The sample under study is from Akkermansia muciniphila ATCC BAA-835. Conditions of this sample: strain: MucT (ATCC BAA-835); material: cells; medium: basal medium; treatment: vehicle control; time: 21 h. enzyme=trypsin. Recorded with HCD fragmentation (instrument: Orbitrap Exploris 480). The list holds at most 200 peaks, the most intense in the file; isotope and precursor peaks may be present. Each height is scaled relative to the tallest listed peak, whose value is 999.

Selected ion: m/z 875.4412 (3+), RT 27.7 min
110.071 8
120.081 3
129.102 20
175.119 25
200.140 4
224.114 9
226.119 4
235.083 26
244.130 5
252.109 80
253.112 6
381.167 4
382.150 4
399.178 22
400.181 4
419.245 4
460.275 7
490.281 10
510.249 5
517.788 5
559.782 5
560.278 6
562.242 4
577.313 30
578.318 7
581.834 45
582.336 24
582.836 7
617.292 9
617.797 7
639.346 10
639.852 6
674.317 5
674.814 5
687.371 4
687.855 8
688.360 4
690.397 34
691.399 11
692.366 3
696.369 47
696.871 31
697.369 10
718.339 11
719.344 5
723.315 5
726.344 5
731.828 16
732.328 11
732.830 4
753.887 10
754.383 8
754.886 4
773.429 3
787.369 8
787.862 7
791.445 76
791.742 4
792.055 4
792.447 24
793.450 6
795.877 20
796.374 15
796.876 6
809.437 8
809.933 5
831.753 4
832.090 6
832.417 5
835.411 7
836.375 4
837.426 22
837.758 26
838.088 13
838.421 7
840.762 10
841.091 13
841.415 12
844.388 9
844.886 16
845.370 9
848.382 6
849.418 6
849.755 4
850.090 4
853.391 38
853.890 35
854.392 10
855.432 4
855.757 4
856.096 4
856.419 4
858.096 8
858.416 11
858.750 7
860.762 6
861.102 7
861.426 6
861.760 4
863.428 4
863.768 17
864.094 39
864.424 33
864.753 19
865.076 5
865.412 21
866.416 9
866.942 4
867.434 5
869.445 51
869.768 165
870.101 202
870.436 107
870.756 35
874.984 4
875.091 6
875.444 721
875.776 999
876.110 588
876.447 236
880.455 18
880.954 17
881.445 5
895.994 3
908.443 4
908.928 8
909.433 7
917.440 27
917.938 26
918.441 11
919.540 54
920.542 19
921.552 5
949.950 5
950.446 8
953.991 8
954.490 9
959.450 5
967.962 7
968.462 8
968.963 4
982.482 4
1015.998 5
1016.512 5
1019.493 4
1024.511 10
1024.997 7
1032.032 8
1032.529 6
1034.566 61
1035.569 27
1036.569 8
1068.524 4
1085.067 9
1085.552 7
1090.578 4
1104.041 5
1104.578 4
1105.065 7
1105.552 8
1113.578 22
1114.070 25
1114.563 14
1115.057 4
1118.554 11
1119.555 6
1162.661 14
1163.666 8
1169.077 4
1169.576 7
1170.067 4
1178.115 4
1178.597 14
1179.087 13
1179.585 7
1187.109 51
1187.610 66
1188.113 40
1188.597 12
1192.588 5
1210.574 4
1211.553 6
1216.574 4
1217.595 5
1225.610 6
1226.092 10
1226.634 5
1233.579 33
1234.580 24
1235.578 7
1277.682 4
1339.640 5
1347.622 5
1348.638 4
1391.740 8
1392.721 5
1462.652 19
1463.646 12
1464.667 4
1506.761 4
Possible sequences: {"NHFYRFPGVDNDKDKTLSAMLR": "secure"}
Chemical formula: C116H178N34O34S; Calculated monoisotopic mass: 2623.2965 Da; Precursor error: +2.0 ppm; Backbone bonds with an ion: 19 of 21; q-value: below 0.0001; Protein match: Tetratricopeptide TPR_2 repeat protein (Amuc_0544, B2UP12); Taxon: Akkermansia muciniphila; Order not shown by the fragments: P7-G8, M20-L21
Peaks accounted for: prec+++ isotope (875.776), prec+++ (875.444), prec+++ 2nd isotope (876.110), prec+++ 3rd isotope (876.447), prec-NH3+++ isotope (870.101), prec-NH3+++ (869.768), prec-NH3+++ 2nd isotope (870.436), b_2 (252.109), y_7 (791.445), y_20++ isotope (1187.610), y_9 (1034.566), y_8 (919.540), prec-H2O+++ (869.445), y_20++ (1187.109), y_12++ (696.369), y_10++ (581.834), y_20++ 2nd isotope (1188.113), b_14++ (853.391), b_14++ isotope (853.890), y_6 (690.397), b_10 (1233.579), y_12++ isotope (696.871), y_5 (577.313), b_15++ (917.440), y_9 isotope (1035.569), b_2-NH3 (235.083), b_15++ isotope (917.938), y_21+++ isotope (837.758), y_1 (175.119), y_19++ isotope (1114.070), y_10++ isotope (582.336), y_7 isotope (792.447), b_10 isotope (1234.580), y_21+++ (837.426), b_3 (399.178), y_19++ (1113.578), b_6 (865.412), b_13++ (795.877), y_8 isotope (920.542), b_12 (1462.652), y_16++ (880.455), y_16++ isotope (880.954), b_14-NH3++ (844.886), b_12++ (731.828), b_13++ isotope (796.374), y_10 (1162.661), y_19++ 2nd isotope (1114.563), y_20-NH3++ (1178.597), y_21+++ 2nd isotope (838.088), b_12 isotope (1463.646), y_6 isotope (691.399), b_9 (1118.554), b_5 (718.339), b_12++ isotope (732.328), b_15++ 2nd isotope (918.441), b_14++ 2nd isotope (854.392), y_13++ (753.887), b_17++ (1024.511), y_4 (490.281), y_11++ (639.346), y_12++ 2nd isotope (697.369), b_6 isotope (866.416), y_17++ isotope (954.490), a_2 (224.114), b_14-H2O++ (844.388), b_10++ (617.292), y_13++ isotope (754.383), imm H (110.071), b_16++ isotope (968.462), y_10 isotope (1163.666), b_15-NH3++ (908.928), b_13-NH3++ (787.369), y_12-NH3++ (687.855), y_12 (1391.740), y_18++ (1032.032), y_17++ (953.991), y_9 2nd isotope (1036.569), y_10++ 2nd isotope (582.836), y_21+++ 3rd isotope (838.421), b_10 2nd isotope (1235.578), y_5 isotope (578.318), b_15-NH3++ isotope (909.433), y_8++ (460.275), b_16++ (967.962), b_10++ isotope (617.797), y_19-NH3++ (1105.065), b_21++ (1225.610), b_2 isotope (253.112), y_11++ isotope (639.852), b_13++ 2nd isotope (796.876), y_18++ isotope (1032.529), y_7 2nd isotope (793.450), b_6-NH3 (848.382), b_9 isotope (1119.555), b_11++ isotope (674.814), y_8 2nd isotope (921.552), b_11 (1347.622), b_5 isotope (719.344), b_11++ (674.317), b_9++ (559.782), b_8++ (510.249), internal DK (244.130), b_16-NH3++ (959.450), b_12-NH3++ (723.315), b_17-NH3++ (1015.998), y_9++ (517.788), b_3-NH3 (382.150), b_8 (1019.493), y_19++ 3rd isotope (1115.057), y_12-NH3++ isotope (688.360), y_13 (1506.761), y_11 (1277.682), b_4 (562.242), y_12-H2O++ (687.371), y_20+++ (791.742), b_16++ 2nd isotope (968.963), b_3-H2O (381.167), y_3 (419.245), y_13++ 2nd isotope (754.886), b_12++ 2nd isotope (732.830), b_3 isotope (400.181), y_7-H2O (773.429), imm F (120.081)